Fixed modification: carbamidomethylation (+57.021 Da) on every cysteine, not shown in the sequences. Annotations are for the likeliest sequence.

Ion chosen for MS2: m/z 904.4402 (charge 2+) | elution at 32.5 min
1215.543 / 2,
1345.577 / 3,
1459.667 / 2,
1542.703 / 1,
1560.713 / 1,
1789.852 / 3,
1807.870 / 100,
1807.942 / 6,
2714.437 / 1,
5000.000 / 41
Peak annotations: b10 1215.54; b12 +MI 1459.67; b13 +T 1560.71; b13-H2O 1542.70; precursor 1807.87
Candidate: TREGNDLYHEMITTK [tentative, 60%]
Precursor neutral mass: 1806.866 Da

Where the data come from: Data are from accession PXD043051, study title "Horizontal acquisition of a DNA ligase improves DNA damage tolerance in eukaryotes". The biological source of the sample is Adineta vaga. The sample: material: whole animal soluble protein extract. Digestion protease: trypsin. The data come from timsTOF Pro.